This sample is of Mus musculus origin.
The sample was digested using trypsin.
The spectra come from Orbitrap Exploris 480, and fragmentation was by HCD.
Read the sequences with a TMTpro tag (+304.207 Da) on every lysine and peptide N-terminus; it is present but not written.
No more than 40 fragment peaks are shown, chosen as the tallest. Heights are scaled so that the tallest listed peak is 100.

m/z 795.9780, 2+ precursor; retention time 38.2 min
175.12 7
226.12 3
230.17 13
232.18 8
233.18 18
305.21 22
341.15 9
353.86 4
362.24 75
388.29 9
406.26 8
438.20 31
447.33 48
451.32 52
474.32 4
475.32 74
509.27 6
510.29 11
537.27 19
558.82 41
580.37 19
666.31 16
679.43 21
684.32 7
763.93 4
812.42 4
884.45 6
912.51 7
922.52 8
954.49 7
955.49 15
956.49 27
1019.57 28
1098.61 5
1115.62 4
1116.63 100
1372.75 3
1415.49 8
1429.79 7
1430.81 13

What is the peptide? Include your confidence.
#1 GIPPQDVEK	0.99

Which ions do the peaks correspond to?
int. PQ at 226.12 | intact tag at 305.21 | int. PQD at 341.15 | b1 at 362.24 | int. PPQD at 438.20 | a2 at 447.33 | y1 at 451.32 | b2 at 475.32 | y6 2+ at 510.29 | int. PPQDV at 537.27 | y7 2+ at 558.82 | y2 at 580.37 | int. PPQDVE at 666.31 | y3 at 679.43 | b6 at 912.51 | y5 at 922.52 | y6 at 1019.57 | y7-H2O at 1098.61 | y7 at 1116.63